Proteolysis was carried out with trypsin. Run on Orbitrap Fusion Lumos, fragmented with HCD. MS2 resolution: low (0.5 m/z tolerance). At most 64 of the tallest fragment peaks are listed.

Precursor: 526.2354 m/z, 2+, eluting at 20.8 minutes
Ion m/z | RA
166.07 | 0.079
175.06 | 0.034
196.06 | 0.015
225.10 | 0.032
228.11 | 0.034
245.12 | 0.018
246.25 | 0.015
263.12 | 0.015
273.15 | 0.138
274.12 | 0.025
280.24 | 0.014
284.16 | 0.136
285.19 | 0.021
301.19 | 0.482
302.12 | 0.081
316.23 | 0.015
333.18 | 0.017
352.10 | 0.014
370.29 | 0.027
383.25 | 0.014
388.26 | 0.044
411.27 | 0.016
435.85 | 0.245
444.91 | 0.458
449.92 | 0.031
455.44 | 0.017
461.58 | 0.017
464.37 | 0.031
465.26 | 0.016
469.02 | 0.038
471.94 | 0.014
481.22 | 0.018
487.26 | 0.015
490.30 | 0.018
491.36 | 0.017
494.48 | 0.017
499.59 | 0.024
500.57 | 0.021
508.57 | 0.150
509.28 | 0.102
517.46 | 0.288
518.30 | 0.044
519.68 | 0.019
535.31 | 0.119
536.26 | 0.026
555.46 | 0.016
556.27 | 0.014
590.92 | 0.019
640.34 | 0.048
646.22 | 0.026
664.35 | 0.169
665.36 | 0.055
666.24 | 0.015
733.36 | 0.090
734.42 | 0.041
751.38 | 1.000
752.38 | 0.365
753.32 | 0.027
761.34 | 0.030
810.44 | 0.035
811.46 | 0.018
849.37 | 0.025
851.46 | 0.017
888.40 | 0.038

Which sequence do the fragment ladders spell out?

With m/z 526.2354 and charge 2+, the precursor has a neutral mass of 1050.456 Da.

Series: y; read from: C-terminus; start: water plus a proton (19.018):
y1 175.06: +156.04 = R
y ion 464.37: +289.31 = a gap that fits C(+57.02) + E (order open)
y ion 535.31: +70.94 = A
y ion 664.35: +129.04 = E
y ion 751.38: +87.03 = S
y ion 888.40: +137.02 = H
Gap from the last y ion to MH+: 163.06 = Y

b series read N-terminus first; origin at a proton (1.007):
b2 301.19: +300.18 = a gap that fits H + Y, or N + W (order open)
b3 388.26: +87.07 = S

Sequence with mass gaps: YHSEA(289.31 Da)R.

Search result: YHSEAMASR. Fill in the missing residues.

MAS accounts for the 289.31 gap (calc. 289.110).
Peptide mass: 1050.455 Da (calculated).

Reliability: 0.99
Identified fragments: y7 751.38; b2 301.19; y8^2 444.91; y7 isotope 752.38; parent-H2O^2 517.46; y8-H2O^2 435.85; y6 664.35; a2 273.15; b2-NH3 284.16; y5 535.31; y7-H2O 733.36; y6 isotope 665.36; b3 388.26; y8 888.40; y1 175.06; y4 464.37; b3-H2O 370.29; y5 isotope 536.26; a8 849.37